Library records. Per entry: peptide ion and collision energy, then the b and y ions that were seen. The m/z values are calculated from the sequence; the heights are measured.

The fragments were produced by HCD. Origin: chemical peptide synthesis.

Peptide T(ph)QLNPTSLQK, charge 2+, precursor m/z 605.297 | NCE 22
147.113 : 0.090 = y1
275.171 : 0.070 = y2
310.080 : 0.120 = b2
388.255 : 0.060 = y3
394.219 : 0.020 = y7^2+
423.164 : 0.110 = b3
450.761 : 0.050 = y8^2+
475.287 : 0.080 = y4
514.790 : 0.090 = y9^2+
537.207 : 0.090 = b4
576.335 : 0.020 = y5
673.388 : 0.980 = y6
787.431 : 1.000 = y7
900.515 : 0.530 = y8
1028.573 : 0.110 = y9
1063.482 : 0.020 = b9

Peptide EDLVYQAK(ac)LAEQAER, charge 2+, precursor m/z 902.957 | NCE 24
175.119 : 0.100 = y1
245.077 : 0.150 = b2
304.162 : 0.110 = y2
358.161 : 0.640 = b3
375.199 : 0.160 = y3
457.229 : 0.370 = b4
503.257 : 0.210 = y4
593.315 : 0.050 = y10^2+
620.293 : 0.140 = b5
632.300 : 0.360 = y5
674.846 : 0.290 = y11^2+
703.337 : 0.610 = y6
724.381 : 0.050 = y12^2+
748.351 : 0.100 = b6
780.923 : 0.030 = y13^2+
816.421 : 0.550 = y7
819.388 : 0.130 = b7
986.527 : 0.500 = y8
989.494 : 0.150 = b8
1057.564 : 0.780 = y9
1102.578 : 0.120 = b9
1173.615 : 0.080 = b10
1185.622 : 0.660 = y10
1302.658 : 0.040 = b11
1348.686 : 1.000 = y11
1430.716 : 0.030 = b12
1447.754 : 0.100 = y12
1501.753 : 0.020 = b13

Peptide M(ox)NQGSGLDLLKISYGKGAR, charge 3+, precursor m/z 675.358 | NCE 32
175.119 : 0.080 = y1
262.086 : 0.300 = b2
303.178 : 0.060 = y3
326.182 : 0.010 = y6^2+
369.698 : 0.030 = y7^2+
390.144 : 0.160 = b3
426.240 : 0.050 = y8^2+
431.272 : 0.040 = y4
447.166 : 0.020 = b4
488.294 : 0.130 = y5
490.288 : 0.140 = y9^2+
546.830 : 0.080 = y10^2+
603.372 : 0.110 = y11^2+
651.357 : 0.180 = y6
660.885 : 0.130 = y12^2+
717.427 : 0.040 = y13^2+
738.389 : 0.540 = y7
745.938 : 0.260 = y14^2+
789.454 : 0.250 = y15^2+
817.965 : 1.000 = y16^2+
819.330 : 0.030 = b8
851.473 : 0.430 = y8
881.994 : 0.240 = y17^2+
932.414 : 0.020 = b9
939.016 : 0.140 = y18^2+
979.568 : 0.280 = y9
1045.498 : 0.020 = b10
1092.652 : 0.090 = y10
1205.736 : 0.030 = y11
1320.763 : 0.040 = y12

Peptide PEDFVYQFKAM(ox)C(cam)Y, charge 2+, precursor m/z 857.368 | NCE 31
182.081 : 0.020 = y1
227.103 : 0.350 = b2
342.130 : 1.000 = b3
489.198 : 0.580 = b4
560.184 : 0.040 = y4
588.266 : 0.260 = b5
613.298 : 0.020 = b10^2+
686.816 : 0.010 = b11^2+
688.279 : 0.230 = y5
751.330 : 0.080 = b6
835.348 : 0.250 = y6
879.388 : 0.050 = b7
963.406 : 0.110 = y7
1026.457 : 0.030 = b8
1126.470 : 0.300 = y8
1154.552 : 0.010 = b9
1225.538 : 0.100 = y9
1372.606 : 0.060 = y10
1487.633 : 0.040 = y11
1616.676 : 0.010 = y12

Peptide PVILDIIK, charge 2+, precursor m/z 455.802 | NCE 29
147.113 : 0.140 = y1
197.128 : 0.360 = b2
260.197 : 0.060 = y2
310.213 : 0.080 = b3
373.281 : 0.060 = y3
488.308 : 0.040 = y4
538.324 : 0.120 = b5
601.392 : 0.170 = y5
651.408 : 0.080 = b6
714.476 : 1.000 = y6
813.544 : 0.380 = y7